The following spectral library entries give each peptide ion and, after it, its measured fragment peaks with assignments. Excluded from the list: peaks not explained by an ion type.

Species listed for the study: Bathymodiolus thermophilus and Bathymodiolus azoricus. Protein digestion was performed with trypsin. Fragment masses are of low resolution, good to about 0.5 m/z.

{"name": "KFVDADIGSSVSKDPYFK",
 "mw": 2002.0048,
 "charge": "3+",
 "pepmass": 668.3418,
 "mzs": [294.3, 490.3, 554.3, 555.4, 579.5, 608.1, 651.4, 676.4, 716.7, 725.6, 757.6, 789.5, 815.2, 864.7, 884.5, 933.5, 938.2, 1020.5, 1119.6, 1206.7],
 "intensities": [3, 3, 71, 28, 2, 3, 4, 5, 16, 100, 14, 3, 13, 24, 6, 2, 77, 2, 2, 2],
 "ann": ["y2", "b4", "y4", "y4+i", "y10^2", "y11^2", "y5-18", "b6", "b14-18^2 or b14-17^2", "b14^2", "y14^2", "b7", "y15^2", "y16^2", "y7", "b9", "y17^2", "b10", "b11", "b12"]}
Confidence: 0.99

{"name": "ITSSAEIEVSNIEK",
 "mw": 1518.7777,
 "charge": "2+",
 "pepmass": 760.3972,
 "mzs": [503.4, 571.3, 590.3, 591.3, 684.4, 685.5, 689.4, 690.6, 703.9, 751.3, 813.5, 818.5, 819.5, 831.4, 930.4, 931.4, 932.5, 1017.5, 1060.6, 1061.5, 1131.5, 1244.7, 1305.7],
 "intensities": [36, 12, 56, 9, 16, 9, 45, 16, 23, 100, 10, 80, 22, 10, 26, 66, 27, 14, 61, 27, 32, 14, 19],
 "ann": ["y4", "b6-18", "y5", "y5+i", "b7-18", "b7-18+i", "y6", "y6+i", "y13^2", "precursor-18^2", "b8-18", "y7", "y7+i", "b8", "b9", "y8", "y8+i", "b10", "y9", "y9+i", "b11 or y10", "b12", "y12"]}
Confidence: 0.99

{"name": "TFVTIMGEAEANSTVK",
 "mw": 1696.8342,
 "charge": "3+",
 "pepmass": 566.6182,
 "mzs": [249.2, 347.4, 348.4, 410.2, 434.5, 440.5, 503.4, 544.4, 545.5, 548.4, 619.4, 620.5, 693.5, 725.8, 748.5, 749.6, 819.6, 879.6, 880.5],
 "intensities": [18, 13, 13, 68, 25, 32, 30, 51, 15, 44, 100, 13, 37, 70, 93, 13, 27, 26, 18],
 "ann": ["b2", "y3", "b3", "y8^2", "y4", "b8^2", "y10^2", "b5-18", "b5-18+i", "y5", "y6", "y6+i", "b6", "y14^2", "y7", "y7+i", "y8", "b8", "b8+i"]}
Confidence: 0.99

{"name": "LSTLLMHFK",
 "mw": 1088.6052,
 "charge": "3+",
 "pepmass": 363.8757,
 "mzs": [173.1, 201.1, 394.8, 436.3, 445.4, 489.0, 675.5, 676.6],
 "intensities": [7, 14, 5, 4, 85, 100, 5, 1],
 "ann": ["a2", "b2", "y6^2", "y7-18^2", "y7^2", "y8^2", "y5", "y5+i"]}
Confidence: 0.99

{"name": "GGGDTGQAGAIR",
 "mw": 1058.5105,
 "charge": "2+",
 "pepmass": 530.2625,
 "mzs": [175.0, 287.2, 288.3, 359.4, 360.3, 370.3, 388.2, 389.3, 416.3, 417.5, 427.3, 445.2, 487.3, 488.3, 521.4, 555.3, 573.2, 574.4, 615.4, 616.5, 626.2, 644.3, 645.4, 672.4, 673.5, 683.3, 701.3, 754.4, 756.5, 772.4, 773.5, 774.5, 867.4, 885.4, 886.4],
 "intensities": [7, 9, 12, 6, 2, 7, 17, 1, 33, 4, 4, 7, 30, 6, 100, 10, 8, 1, 11, 3, 8, 9, 2, 38, 13, 2, 1, 5, 2, 4, 19, 5, 5, 9, 2],
 "ann": ["y1", "b4", "y2", "y3", "y3+i", "b5-18", "b5", "b5+i", "y4", "y4+i", "b6-18", "b6", "y5", "y5+i", "precursor-18^2", "b7-18", "b7", "b7+i", "y6", "y6+i", "b8-18", "b8", "b8+i", "y7", "y7+i", "b9-18", "b9", "b10-18", "y8-17", "b10", "y8", "y8+i", "b11-18", "b11", "b11+i"]}
Confidence: 0.99